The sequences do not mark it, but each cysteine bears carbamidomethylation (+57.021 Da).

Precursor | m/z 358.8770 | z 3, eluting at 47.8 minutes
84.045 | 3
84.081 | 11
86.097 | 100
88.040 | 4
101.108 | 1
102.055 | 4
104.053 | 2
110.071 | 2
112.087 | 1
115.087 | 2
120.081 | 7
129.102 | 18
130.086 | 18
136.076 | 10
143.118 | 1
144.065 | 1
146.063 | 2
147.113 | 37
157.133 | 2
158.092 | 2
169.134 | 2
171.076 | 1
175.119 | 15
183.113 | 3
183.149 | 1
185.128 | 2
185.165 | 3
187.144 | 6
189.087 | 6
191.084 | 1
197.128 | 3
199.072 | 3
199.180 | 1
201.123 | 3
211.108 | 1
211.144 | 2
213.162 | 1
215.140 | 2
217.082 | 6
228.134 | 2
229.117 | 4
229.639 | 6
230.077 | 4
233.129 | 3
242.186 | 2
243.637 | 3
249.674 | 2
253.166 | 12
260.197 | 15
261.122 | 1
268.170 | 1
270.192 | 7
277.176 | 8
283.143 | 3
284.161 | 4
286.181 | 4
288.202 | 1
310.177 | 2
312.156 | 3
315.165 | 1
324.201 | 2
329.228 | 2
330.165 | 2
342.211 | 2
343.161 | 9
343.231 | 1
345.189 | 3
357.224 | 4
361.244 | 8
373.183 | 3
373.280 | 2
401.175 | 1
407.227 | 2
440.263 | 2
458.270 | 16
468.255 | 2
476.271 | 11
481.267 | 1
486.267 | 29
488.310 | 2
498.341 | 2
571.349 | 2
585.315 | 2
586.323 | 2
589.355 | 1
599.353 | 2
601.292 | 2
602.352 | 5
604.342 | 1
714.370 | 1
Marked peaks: 84.045 Imm-E-H2O, 84.081 Imm-K-NH3, 86.097 Imm-L/I, 88.040 Imm-D, 101.108 Imm-K, 102.055 Imm-E, 112.087 Imm-R-NH3, 129.102 y1-H2O, 130.086 y1-NH3, 147.113 y1, 187.144 internal TL-CO, 189.087 internal SE-CO, 197.128 internal TL-H2O, 199.072 internal SE-H2O, 201.123 internal LD-CO, 215.140 internal TL, 217.082 internal SE, 229.117 internal LD, 242.186 y2-H2O, 243.637 b4^2, 253.166 b2-NH3, 260.197 y2, 270.192 b2, 312.156 internal SEL-H2O, 329.228 a3, 330.165 internal SEL, 343.231 y3-H2O, 357.224 b3, 361.244 y3, 373.183 internal RSE, 458.270 a4, 468.255 b4-H2O, 476.271 y4, 481.267 y8^2, 486.267 b4, 571.349 y5-H2O, 589.355 y5, 599.353 b5
Possible peptides:
1. LRSELDTLK, 99%
Modifications: none | Molecular formula: C46H83N13O16 | Calculated monoisotopic mass: 1073.6081 Da | Explained intensity: 71% | Backbone bonds with an ion: 8 of 8 | Source protein: Lamin-1 (lmn-1, Q21443) | Taxon: Caenorhabditis elegans | Neutral mass: 1073.609 Da

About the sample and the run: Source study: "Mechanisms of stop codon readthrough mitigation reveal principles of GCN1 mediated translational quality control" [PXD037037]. The study covers Caenorhabditis elegans and Homo sapiens. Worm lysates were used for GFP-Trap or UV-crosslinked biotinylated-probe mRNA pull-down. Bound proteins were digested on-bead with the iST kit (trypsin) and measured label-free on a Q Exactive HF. The proteins underwent trypsin digestion. Spectra from Q Exactive HF, fragmentation method HCD.